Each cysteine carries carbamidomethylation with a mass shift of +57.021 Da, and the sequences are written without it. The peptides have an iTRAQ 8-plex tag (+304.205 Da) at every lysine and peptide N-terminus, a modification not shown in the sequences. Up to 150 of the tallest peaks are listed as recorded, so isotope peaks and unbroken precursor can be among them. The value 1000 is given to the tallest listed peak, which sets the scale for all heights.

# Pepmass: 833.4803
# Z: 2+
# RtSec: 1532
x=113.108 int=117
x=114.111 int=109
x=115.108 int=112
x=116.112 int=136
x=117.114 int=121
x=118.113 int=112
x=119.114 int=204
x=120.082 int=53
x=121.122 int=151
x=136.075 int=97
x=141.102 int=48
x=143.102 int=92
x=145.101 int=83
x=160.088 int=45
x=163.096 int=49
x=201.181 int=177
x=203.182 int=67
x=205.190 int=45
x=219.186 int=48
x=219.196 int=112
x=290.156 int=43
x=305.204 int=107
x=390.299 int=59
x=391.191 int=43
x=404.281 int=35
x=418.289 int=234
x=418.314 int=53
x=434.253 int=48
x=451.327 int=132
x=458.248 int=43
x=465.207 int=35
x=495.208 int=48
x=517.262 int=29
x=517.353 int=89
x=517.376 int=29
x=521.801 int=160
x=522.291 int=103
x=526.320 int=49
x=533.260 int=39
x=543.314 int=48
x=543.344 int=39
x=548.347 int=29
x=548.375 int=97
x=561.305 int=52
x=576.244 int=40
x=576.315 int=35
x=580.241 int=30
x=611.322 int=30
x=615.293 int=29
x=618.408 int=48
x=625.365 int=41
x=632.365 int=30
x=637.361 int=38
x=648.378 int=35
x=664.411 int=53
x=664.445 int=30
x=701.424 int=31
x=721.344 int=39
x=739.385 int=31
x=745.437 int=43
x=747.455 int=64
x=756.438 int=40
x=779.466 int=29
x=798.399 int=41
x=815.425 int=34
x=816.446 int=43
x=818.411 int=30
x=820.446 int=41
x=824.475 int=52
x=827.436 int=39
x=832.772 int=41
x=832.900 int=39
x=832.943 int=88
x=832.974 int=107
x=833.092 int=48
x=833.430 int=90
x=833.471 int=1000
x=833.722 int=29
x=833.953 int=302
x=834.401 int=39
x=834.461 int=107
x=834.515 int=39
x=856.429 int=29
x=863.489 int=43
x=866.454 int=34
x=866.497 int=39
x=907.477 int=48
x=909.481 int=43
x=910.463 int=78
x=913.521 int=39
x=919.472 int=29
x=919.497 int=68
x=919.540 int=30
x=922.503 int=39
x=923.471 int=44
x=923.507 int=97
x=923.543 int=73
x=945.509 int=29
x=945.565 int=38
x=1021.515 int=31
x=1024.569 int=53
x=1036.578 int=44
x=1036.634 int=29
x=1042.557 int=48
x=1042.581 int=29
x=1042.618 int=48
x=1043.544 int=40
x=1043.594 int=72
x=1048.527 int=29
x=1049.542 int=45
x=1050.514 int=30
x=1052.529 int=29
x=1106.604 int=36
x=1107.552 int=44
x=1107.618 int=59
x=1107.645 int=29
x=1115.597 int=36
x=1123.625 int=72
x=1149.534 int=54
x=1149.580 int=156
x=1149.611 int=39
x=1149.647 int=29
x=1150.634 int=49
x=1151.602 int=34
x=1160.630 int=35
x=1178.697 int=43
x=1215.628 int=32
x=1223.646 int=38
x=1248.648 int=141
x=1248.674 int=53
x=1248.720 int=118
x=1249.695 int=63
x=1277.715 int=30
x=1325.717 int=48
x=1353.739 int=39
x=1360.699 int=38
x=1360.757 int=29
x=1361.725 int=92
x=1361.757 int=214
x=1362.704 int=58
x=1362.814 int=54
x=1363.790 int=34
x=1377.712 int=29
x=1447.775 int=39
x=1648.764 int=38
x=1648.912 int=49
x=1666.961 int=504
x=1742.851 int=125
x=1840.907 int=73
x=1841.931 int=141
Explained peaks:
y5	543.314
y7 +NV	756.438
y8 +Y	919.497
y9 +E	1048.527
y10 +T	1149.580
y11 +V	1248.648
b1 +L	418.289
b2 +V	517.353
b3 +T	618.408
b4 +E	747.455
b6 +YN	1024.569
b7 +V	1123.625
y6-NH3	625.365
b7-NH3	1106.604
b10-H2O	1360.757
b10-NH3	1361.725
a1	390.299
parent-H2O++	824.475
parent++	833.471
immonium Y	136.075
tag reporter	113.108
tag reporter	114.111
tag reporter	115.108
tag reporter	116.112
tag reporter	117.114
tag reporter	118.113
tag reporter	119.114
tag reporter	121.122
Possible peptides:
#1 LVTEYNVPASLR 0.99
Modified residues: only the fixed ones
Chemical formula: C68[13C]7H124N19[15N]O22
Explained intensity: 33%
Bond coverage: 7 of 11
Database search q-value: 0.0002
Measured neutral mass: 1664.946 Da
Order not fixed by the main ion series: P8-R12

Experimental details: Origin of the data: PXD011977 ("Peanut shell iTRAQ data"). The sample was prepared from Arachis hypogaea. Conditions of this sample: run type: fraction series; material: shell; extract: high-pH reversed-phase peptide fraction; itraq channels: mixed treatment conditions. Digestion: trypsin. MS used: TripleTOF 5600.